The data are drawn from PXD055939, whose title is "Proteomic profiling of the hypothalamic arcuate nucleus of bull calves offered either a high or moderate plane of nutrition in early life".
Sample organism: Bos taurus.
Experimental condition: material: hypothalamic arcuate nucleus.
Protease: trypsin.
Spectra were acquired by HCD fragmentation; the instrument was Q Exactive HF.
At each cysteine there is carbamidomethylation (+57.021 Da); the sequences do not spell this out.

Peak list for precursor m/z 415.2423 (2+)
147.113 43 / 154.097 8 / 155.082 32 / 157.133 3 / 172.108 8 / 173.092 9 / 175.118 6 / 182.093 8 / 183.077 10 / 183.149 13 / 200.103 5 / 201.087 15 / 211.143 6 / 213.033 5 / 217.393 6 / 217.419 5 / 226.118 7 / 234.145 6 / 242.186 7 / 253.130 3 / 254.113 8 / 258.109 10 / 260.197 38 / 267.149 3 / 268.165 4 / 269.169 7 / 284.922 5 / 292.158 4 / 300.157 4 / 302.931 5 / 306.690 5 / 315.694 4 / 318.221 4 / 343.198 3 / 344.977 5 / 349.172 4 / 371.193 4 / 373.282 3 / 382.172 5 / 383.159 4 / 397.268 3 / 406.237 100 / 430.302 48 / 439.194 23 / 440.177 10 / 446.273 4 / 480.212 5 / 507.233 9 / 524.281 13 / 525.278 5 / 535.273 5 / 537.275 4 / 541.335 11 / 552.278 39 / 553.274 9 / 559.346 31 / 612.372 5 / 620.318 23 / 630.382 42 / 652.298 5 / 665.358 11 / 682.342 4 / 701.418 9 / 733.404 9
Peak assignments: y_1 +K (147.113); y_2 +L (260.197); y_3 +I (373.282); y_4 +G (430.302); y_5 +E (559.346); y_6 +A (630.382); y_6^2 (315.694); y_7 +A (701.418); b_2 +QA (200.103); y_2-18 (242.186); y_5-18 (541.335); y_6-18 (612.372); y_6-18^2 (306.690); b_2-18 (182.093); b_2-17 (183.077); b_3-18 (253.130); b_3-17 (254.113); b_4-18 (382.172); b_4-17 (383.159); b_5-18 (439.194); b_5-17 (440.177); b_6-18 (552.278); b_7-18 (665.358); a_2 (172.108); prec-18^2 (406.237); int AE-28 (173.092); int AE (201.087); int AEG (258.109); int EGI (300.157); int AEGI (371.193)
Best match: QAAEGILK (75%) or QAAEGIIK (20%)
Mass alone cannot separate the I and L versions.
Measured neutral mass: 828.470 Da